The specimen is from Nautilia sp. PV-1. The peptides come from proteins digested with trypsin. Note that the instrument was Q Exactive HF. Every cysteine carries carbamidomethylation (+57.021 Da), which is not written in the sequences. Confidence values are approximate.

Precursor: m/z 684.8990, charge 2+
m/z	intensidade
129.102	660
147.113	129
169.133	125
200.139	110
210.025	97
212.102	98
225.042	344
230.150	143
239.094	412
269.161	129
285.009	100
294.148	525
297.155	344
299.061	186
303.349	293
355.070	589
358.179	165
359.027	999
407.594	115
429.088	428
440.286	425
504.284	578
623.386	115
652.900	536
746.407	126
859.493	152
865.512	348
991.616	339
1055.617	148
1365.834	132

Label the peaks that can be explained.
129.102 is y1-H2O, 147.113 is y1, 200.139 is b2, 230.150 is y2-CH4SO, 294.148 is y2, 297.155 is b3-NH3, 358.179 is internal PIM[Oxidation], 440.286 is y4-CH4SO, 504.284 is y4, 623.386 is b6, 652.900 is parent-CH4SO++, 746.407 is y6, 859.493 is y7, 865.512 is b8, 991.616 is y9-CH4SO, 1055.617 is y9

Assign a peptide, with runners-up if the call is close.
KANPVILEPIM[Oxidation]K
Conf.: 0.99
Competing matches: none

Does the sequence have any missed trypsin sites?
Yes, 1: after K1.

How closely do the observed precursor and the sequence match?
The calculated m/z is 684.8996, so the error is -0.9 ppm.

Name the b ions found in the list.
b2, b6 and b8.